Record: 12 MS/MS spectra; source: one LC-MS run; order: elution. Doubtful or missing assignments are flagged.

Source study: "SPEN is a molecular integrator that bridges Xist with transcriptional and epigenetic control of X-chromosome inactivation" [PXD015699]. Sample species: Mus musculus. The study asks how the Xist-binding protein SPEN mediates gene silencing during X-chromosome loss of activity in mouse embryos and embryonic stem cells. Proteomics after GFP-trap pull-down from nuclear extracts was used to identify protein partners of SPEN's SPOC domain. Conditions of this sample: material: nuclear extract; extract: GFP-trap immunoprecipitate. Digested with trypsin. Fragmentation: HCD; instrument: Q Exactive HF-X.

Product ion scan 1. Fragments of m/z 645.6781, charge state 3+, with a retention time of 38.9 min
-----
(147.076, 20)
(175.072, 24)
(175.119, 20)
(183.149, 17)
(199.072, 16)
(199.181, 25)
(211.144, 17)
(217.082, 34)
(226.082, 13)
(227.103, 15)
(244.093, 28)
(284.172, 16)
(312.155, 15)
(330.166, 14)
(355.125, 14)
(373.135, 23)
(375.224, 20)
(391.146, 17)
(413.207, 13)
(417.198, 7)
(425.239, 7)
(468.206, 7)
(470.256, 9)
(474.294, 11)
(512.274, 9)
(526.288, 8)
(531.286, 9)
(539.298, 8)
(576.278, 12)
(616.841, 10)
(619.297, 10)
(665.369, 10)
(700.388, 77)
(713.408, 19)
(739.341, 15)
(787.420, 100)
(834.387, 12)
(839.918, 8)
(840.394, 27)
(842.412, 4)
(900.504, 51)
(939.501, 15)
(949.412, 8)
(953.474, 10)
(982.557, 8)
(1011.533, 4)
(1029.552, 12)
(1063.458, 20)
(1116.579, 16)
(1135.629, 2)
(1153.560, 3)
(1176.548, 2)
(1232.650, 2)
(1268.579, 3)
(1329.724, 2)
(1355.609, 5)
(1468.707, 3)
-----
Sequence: KKPLLSDAELTYYEHK
How sure: fairly high, 90%
Could also be: none close
Bond coverage: 10 of 15
Peak labels:
284.17 y2
576.28 y4
739.34 y5
839.92 y14^2+
840.39 y6
953.47 y7
982.56 b9
1153.56 y9
1268.58 y10
1355.61 y11
1468.71 y12
Likely also present: SSSELSPEVVEK (2+, m/z 645.82): b2 175.07, y3 375.22, b4 391.15, y4 474.29, y6 700.39, y7 787.42, y8 900.50, y9 1029.55, y10 1116.58

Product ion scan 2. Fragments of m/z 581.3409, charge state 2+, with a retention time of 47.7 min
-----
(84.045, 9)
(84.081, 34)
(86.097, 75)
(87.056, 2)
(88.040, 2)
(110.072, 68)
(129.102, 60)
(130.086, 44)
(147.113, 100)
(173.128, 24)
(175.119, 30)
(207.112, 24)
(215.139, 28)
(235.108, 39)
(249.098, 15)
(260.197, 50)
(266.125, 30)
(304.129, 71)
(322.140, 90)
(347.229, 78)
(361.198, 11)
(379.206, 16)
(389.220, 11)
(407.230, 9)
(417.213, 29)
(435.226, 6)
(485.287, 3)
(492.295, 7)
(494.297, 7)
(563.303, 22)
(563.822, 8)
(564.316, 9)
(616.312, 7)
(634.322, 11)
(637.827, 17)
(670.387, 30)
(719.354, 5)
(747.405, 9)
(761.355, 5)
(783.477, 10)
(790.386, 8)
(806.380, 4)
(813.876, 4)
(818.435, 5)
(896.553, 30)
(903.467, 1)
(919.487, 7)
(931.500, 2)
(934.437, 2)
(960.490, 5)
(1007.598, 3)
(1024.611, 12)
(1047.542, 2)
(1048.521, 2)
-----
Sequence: HQLLPLVADR
How sure: high, 99%
Could also be: none close
Bond coverage: 5 of 9
Peak labels:
84.05 Q-17 immonium
86.10 L/I immonium
88.04 D immonium
110.07 H immonium
175.12 y1
249.10 b2-17
266.13 b2
361.20 b3-18
379.21 b3
485.29 b9-18^2+
492.30 b4
670.39 y6
783.48 y7
896.55 y8
1007.60 y9-17
1024.61 y9
Likely also present: LSGLADQMVAR (2+, m/z 580.81): y6 719.35, y7 790.39, y8 903.47, y9 960.49

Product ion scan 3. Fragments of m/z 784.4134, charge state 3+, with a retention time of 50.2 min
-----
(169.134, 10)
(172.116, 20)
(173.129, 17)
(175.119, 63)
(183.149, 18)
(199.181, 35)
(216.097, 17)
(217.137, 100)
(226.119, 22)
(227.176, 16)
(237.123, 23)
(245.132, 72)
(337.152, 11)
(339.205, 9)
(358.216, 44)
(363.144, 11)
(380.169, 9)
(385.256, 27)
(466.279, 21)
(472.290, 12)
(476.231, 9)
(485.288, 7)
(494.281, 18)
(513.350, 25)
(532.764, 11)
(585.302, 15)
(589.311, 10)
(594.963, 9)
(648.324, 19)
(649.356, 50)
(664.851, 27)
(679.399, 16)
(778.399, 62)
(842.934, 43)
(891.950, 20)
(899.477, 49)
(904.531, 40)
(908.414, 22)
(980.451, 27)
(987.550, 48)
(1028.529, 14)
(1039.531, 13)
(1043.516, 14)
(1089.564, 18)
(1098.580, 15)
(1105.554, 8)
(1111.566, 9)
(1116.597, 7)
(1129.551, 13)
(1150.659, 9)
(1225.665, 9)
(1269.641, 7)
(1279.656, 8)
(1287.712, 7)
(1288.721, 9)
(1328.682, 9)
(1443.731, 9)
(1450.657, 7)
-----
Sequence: LSYTGRDDRHFVPTGVYIVR
How sure: fairly high, 90%
Could also be: none close
Bond coverage: 6 of 19
Peak labels:
173.13 a2
175.12 y1
532.76 b9^2+
778.40 prec-18^3+
904.53 y8
908.41 b8
1039.53 b18^2+
1150.66 y10
1287.71 y11
1288.72 y11 iso1

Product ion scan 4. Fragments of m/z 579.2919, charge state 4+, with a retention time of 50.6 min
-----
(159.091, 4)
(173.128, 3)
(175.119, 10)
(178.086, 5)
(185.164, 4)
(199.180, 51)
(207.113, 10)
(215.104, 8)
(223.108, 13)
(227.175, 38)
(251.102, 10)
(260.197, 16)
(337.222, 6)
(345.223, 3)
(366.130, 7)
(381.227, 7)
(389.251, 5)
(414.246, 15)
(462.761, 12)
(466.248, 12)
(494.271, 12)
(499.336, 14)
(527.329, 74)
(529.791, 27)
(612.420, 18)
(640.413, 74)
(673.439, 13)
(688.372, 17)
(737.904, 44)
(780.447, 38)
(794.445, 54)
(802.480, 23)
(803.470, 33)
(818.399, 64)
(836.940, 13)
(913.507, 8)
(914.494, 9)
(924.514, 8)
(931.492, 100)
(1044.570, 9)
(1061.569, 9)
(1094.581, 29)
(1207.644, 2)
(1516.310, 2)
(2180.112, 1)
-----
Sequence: YSDYIKGSNLDAPEPYRIGR
How sure: fairly high, 90%
Could also be: none close
Bond coverage: 8 of 19
Peak labels:
175.12 y1
223.11 a2
251.10 b2
345.22 y3
366.13 b3
381.23 y6^2+
494.27 y8^2+
529.79 y9^2+
836.94 y15^2+
Likely also present: RISGLIYEETRGVLK (3+, m/z 578.67): y2 260.20, b4 414.25, b5 527.33, b6 640.41, y6 673.44, y7 802.48, y9 1094.58

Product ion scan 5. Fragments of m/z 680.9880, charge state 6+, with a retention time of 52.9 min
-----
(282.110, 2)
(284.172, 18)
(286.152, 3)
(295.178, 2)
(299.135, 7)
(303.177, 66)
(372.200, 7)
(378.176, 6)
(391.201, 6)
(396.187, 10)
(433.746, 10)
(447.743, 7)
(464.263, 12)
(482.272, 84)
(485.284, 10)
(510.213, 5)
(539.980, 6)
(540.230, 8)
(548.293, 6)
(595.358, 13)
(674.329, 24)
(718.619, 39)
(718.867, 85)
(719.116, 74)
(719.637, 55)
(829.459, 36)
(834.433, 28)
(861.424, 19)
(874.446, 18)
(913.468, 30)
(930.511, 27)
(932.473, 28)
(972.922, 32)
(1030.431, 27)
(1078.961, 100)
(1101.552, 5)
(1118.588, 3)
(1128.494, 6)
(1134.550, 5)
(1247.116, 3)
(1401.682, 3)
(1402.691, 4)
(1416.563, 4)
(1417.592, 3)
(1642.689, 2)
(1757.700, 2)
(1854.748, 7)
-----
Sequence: SAGRPPGTGLAYDRIQGQVPDSLTDDREEEEHWDQR
How sure: fairly high, 90%
Could also be: none close
Bond coverage: 8 of 35
Peak labels:
286.15 y2-17
303.18 y2
372.20 b4
391.20 b9^2+
447.74 b10^2+
548.29 b6-18
719.64 y17^3+
913.47 b18^2+
972.92 y15^2+
1030.43 y16^2+
1078.96 y17^2+
1128.49 y18^2+

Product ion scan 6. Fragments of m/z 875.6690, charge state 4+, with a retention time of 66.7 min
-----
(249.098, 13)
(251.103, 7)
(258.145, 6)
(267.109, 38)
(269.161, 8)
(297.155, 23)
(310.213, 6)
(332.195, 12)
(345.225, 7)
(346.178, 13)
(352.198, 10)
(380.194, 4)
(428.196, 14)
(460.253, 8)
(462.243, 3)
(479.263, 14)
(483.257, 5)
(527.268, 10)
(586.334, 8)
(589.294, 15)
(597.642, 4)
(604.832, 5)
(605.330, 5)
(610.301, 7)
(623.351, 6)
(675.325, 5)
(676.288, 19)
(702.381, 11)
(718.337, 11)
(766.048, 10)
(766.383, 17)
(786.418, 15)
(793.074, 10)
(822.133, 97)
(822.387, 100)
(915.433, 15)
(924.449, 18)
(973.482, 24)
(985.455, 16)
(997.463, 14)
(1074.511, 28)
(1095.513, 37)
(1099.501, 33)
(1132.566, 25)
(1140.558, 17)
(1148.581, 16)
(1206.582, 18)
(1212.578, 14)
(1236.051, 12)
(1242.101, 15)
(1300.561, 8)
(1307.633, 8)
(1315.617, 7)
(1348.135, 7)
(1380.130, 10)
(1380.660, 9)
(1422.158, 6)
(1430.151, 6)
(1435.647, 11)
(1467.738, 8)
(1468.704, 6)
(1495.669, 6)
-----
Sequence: SKPGAAM(+15.99)VEMADGYAVDRAITHLNNNFMFGQK
How sure: low, 50%
Could also be: SKPGAAMVEM(+15.99)ADGYAVDRAITHLNNNFMFGQK - low, 40%
Too few site-determining ions to place the modification firmly.
Peak labels for the leading candidate:
258.15 y2-17
297.16 PGAA internal
332.20 y3
352.20 b4-18
479.26 y4
597.64 y15^3+
610.30 y5
675.33 y11^2+
766.05 y20^3+
766.38 y20^3+ iso1
985.46 y8
1095.51 y30^3+
1099.50 y9
1148.58 y20^2+
1212.58 y10
1495.67 b15

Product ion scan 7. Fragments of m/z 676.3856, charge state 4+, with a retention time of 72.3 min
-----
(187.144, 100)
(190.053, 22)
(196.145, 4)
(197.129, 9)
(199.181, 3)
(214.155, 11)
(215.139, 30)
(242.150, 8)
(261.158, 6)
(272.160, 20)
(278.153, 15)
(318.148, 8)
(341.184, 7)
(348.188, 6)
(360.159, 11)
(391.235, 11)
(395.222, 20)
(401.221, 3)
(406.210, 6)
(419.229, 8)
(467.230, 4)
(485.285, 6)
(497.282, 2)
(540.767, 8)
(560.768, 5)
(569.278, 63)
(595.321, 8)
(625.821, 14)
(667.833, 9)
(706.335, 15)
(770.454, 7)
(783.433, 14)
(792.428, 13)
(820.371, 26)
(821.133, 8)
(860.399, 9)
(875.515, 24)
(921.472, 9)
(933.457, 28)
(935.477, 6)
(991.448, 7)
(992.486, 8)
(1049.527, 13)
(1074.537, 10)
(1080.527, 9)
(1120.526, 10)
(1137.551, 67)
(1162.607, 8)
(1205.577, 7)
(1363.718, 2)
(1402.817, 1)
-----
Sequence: QLLSGNPDKPLGLIDRLNSPLLSNK
How sure: fairly high, 90%
Could also be: none close
Bond coverage: 6 of 24
Peak labels:
214.16 a2
242.15 b2
261.16 y2
348.19 y3
595.32 b6-18
770.45 y14^2+
783.43 y22^3+
821.13 y23^3+
875.52 y16^2+

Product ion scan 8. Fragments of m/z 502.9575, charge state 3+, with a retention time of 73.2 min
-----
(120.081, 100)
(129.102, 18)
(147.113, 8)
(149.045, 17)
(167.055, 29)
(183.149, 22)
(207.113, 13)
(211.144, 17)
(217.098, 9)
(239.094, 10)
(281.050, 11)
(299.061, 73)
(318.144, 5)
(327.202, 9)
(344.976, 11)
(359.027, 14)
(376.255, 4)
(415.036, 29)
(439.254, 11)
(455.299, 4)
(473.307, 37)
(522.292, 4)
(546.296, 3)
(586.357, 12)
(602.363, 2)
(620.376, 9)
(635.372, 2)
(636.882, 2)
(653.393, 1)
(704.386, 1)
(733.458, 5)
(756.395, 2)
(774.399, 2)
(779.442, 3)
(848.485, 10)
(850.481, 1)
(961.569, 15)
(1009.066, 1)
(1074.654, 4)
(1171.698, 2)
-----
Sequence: FSTPILDLFPTKK
How sure: high, 99%
Could also be: none close
Bond coverage: 10 of 12
Peak labels:
120.08 F immonium
129.10 y1-18
147.11 y1
183.15 PI-28 internal
207.11 a2
211.14 PI internal
217.10 b2-18
318.14 b3-18
327.20 PTK internal
376.26 y3
439.25 PILD internal
455.30 y4-18
473.31 y4
546.30 b5
586.36 y10^2+
602.36 y5-18
620.38 y5
636.88 y11^2+
733.46 y6
756.40 b7-18
774.40 b7
848.49 y7
961.57 y8
1074.65 y9
1171.70 y10

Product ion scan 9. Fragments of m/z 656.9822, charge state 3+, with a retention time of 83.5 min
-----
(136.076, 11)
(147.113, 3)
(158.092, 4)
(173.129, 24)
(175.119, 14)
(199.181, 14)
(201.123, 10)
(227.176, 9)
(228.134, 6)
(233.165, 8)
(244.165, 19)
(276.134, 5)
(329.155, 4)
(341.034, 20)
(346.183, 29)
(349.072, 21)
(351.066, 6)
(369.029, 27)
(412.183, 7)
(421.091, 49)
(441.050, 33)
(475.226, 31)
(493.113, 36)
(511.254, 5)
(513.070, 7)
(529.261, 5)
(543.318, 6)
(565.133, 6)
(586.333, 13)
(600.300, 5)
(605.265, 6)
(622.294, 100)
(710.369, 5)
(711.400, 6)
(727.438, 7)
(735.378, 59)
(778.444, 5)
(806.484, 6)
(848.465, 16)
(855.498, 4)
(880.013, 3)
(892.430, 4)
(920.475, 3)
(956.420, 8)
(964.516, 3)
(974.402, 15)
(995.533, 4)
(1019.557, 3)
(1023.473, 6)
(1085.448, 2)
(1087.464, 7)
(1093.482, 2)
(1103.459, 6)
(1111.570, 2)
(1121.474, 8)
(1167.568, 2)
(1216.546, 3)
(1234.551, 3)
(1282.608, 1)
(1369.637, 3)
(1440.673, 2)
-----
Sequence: SLGGDVASDGDFLIFEGNR
How sure: high, 99%
Could also be: none close
Bond coverage: 12 of 18
Peak labels:
158.09 y1-17
173.13 a2
175.12 y1
199.18 LI-28 internal
201.12 b2
227.18 LI internal
228.13 LGG internal
329.16 y3-17
346.18 y3
412.18 b5-18
475.23 y4
511.25 b6-18
529.26 b6
600.30 b7
605.27 y5-17
622.29 y5
735.38 y6
848.47 y7
974.40 b11
995.53 y8
1093.48 a12
1103.46 b12-18
1121.47 b12
1167.57 y10
1216.55 b13-18
1234.55 b13
1282.61 y11
1369.64 y12
1440.67 y13

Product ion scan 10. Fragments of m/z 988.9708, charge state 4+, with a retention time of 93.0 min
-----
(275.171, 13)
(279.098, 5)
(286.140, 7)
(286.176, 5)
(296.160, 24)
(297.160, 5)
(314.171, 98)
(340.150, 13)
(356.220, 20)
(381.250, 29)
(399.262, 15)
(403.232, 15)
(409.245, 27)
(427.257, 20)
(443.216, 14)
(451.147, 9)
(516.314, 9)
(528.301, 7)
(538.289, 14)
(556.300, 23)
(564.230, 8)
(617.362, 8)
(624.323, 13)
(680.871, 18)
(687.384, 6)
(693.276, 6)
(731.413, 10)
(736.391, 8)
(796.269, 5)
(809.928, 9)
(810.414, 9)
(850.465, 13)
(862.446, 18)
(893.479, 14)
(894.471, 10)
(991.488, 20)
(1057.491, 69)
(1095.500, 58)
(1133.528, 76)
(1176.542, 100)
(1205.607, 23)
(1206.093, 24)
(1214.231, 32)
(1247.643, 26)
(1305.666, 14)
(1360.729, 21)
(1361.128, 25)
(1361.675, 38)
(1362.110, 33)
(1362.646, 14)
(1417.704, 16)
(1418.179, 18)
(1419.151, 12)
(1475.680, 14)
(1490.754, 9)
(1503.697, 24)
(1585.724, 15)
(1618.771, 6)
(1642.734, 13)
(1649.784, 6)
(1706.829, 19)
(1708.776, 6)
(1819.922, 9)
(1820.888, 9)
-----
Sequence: EALIEIDYGDLCEDLKDAQAEEEIKQEMNTLQQK
How sure: high, 99%
Could also be: none close
Bond coverage: 17 of 33
Peak labels:
275.17 y2
279.10 DY internal
286.14 GDL internal
286.18 a3
296.16 b3-18
314.17 b3
356.22 LIE internal
399.26 a4
403.23 y3
409.25 b4-18
427.26 b4
451.15 DYGD internal
516.31 y4
528.30 a5
538.29 b5-18
556.30 b5
617.36 y5
624.32 y10^2+
680.87 y11^2+
731.41 y6
736.39 y12-18^2+
862.45 y7
991.49 y8
1095.50 y28^3+
1247.64 y10
1360.73 y11
1361.13 y23^2+
1417.70 y24^2+
1503.70 y26^2+
1642.73 y28^2+
1820.89 b16

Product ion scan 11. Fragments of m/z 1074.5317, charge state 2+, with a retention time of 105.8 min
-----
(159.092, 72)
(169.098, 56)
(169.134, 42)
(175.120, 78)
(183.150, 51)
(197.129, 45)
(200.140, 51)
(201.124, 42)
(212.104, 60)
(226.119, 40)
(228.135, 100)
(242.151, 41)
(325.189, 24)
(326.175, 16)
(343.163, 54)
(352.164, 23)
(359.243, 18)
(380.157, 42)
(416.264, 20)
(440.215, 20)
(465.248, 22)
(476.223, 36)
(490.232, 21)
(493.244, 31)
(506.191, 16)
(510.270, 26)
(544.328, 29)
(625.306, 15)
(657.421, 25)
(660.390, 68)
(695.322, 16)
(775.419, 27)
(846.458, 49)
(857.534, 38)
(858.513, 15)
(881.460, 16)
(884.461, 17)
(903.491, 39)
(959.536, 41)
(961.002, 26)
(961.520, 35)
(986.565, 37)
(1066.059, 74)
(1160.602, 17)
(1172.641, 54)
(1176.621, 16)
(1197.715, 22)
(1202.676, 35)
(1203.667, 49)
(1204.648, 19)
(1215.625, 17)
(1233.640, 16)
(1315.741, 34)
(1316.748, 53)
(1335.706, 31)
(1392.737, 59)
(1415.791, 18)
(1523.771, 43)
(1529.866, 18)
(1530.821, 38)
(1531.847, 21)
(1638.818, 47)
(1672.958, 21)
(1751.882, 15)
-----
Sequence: AGGPNLDMGYWESLLQQLR
How sure: high, 99%
Could also be: none close
Bond coverage: 11 of 18
Peak labels:
159.09 W immonium
175.12 y1
212.10 GGP internal
325.19 PNL internal
380.16 b5-17
416.26 y3
440.22 PNLD internal
493.24 b6-17
510.27 b6
544.33 y4
625.31 b7
857.53 y7
986.57 y8
1172.64 y9
1335.71 y10
1392.74 y11
1523.77 y12
1638.82 y13
1751.88 y14
Likely also present: NLDFQDVLDKLADMGIAIR (2+, m/z 1074.06): b2 228.14, b3 343.16, y3 359.24, b4 490.23, y6 660.39, y7 775.42, y8 846.46, y9 959.54, y12 1315.74

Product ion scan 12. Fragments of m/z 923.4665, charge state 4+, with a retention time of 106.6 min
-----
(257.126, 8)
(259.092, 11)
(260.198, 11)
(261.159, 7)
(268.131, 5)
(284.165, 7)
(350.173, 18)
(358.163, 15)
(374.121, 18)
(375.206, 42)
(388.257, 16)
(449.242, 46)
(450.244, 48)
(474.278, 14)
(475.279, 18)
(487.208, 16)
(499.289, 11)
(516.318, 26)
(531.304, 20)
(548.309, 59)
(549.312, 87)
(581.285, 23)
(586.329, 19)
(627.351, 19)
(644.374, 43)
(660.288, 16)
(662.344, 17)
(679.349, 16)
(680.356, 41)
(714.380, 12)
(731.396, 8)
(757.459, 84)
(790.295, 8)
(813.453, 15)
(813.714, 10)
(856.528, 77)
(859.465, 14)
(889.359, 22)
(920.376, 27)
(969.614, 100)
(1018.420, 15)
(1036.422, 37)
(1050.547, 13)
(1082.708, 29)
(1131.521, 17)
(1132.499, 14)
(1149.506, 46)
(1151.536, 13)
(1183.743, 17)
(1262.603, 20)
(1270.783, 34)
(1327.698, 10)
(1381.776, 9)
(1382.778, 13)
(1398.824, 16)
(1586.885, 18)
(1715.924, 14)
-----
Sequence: SSQDELNDFIIQLDEEVEGMQSTILVLQQQLK
How sure: high, 99%
Could also be: none close
Bond coverage: 18 of 31
Peak labels:
257.13 QQ internal
259.09 EE internal
260.20 y2
261.16 FI internal
358.16 DEL internal
374.12 DEE internal
388.26 y3
487.21 LDEE internal
499.29 y4-17
516.32 y4
627.35 y5-17
644.37 y5
660.29 b6
757.46 y6
856.53 y7
889.36 b8
969.61 y8
1018.42 b9-18
1036.42 b9
1082.71 y9
1132.50 b10-17
1149.51 b10
1183.74 y10
1262.60 b11
1270.78 y11
1398.82 y12
1586.89 y14
1715.92 y15